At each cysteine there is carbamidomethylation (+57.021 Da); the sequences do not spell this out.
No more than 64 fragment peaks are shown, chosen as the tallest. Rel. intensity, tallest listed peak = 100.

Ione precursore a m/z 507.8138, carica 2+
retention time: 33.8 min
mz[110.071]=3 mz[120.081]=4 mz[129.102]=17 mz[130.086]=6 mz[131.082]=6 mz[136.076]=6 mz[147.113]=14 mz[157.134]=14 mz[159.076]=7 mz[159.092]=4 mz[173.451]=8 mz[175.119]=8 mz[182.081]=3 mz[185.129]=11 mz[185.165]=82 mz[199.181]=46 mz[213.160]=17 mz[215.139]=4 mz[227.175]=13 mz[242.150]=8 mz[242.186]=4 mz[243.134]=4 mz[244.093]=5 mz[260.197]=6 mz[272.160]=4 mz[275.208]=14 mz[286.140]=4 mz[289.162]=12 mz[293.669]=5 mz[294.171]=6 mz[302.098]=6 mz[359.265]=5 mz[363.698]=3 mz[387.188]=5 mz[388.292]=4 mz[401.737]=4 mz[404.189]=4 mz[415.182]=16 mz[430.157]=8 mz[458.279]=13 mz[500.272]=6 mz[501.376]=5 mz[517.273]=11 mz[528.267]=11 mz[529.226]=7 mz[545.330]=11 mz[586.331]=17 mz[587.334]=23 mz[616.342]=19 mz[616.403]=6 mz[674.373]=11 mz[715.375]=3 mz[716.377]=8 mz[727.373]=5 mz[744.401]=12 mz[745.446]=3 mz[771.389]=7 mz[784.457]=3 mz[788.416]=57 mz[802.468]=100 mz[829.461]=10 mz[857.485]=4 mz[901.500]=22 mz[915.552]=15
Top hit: VIGEDLIKK
Match probability: 99%
Competing matches: none in contention
Mods: none
Chemical formula: C46H83N11O14
Theoretical neutral mass: 1013.6121 Da
Precursor mass error: +0.9 ppm
Share of listed intensity explained: 42%
Backbone bonds with an ion: 8 of 8
From protein: TRAP-type C4-dicarboxylate transport system, periplasmic component (SMUL_0622, A0AA86AL92)
Organism: Sulfurospirillum multivorans
Marked peaks: 147.113 = y1; 275.208 = y2; 388.292 = y3; 501.376 = y4; 616.403 = y5; 745.446 = y6; 802.468 = y7; 401.737 = y7 2+; 915.552 = y8; 458.279 = y8 2+; 213.160 = b2; 129.102 = y1-H2O; 130.086 = y1-NH3; 784.457 = y7-H2O; 185.165 = a2; 242.186 = a3; 302.098 = int(GED); 415.182 = int(IGED)
Probably co-isolated: ILNEGEVIK [z=2] - 227.175 = b2; 260.197 = y2; 359.265 = y3; 545.330 = y5; 674.373 = y6; 788.416 = y7; 901.500 = y8

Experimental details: Species listed for the study: Sulfurospirillum multivorans and Sulfurospirillum cavolei NBRC 109482. Experimental condition: material: cells; extract: crude extract, short SDS gel cleanup. Peptides were produced with trypsin as the protease. Measured on Orbitrap Fusion (HCD).